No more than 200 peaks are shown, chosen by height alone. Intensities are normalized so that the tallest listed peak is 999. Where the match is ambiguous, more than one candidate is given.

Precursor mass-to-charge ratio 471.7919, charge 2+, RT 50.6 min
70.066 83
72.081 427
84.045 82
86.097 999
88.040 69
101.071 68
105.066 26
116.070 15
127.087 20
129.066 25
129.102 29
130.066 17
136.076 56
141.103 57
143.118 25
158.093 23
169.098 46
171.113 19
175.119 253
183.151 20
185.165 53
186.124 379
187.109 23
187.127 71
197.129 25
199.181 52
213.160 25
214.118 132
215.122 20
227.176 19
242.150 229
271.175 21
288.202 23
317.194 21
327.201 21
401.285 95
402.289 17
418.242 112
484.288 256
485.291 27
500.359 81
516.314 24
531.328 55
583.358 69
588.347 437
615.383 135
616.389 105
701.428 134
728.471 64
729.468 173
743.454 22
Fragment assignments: L/I immonium = 86.10; a2 = 101.07; b2 = 129.07; internal GL-CO = 143.12; y1-NH3 = 158.09; internal GL = 171.11; y1 = 175.12; internal LL-CO = 199.18; internal LL = 227.18; b3 = 242.15; y3 = 317.19; y4 = 418.24; y5 = 531.33; y6 = 588.35; y7 = 701.43
Leading candidate: AGLLGITAAR (99%)
Formula: C41H75N13O12 | Calculated mass: 941.5658 Da | Mass error: +3.6 ppm | Matched intensity: 47% | Order taken from the database: A1-G2

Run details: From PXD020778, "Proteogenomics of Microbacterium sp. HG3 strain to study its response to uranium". The sample was obtained from Microbacterium sp. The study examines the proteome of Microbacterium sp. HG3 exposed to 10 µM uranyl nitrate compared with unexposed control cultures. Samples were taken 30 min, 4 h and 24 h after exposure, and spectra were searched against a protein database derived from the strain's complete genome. Sample conditions: strain: HG3. The proteins underwent trypsin digestion. MS/MS acquired on Q Exactive HF.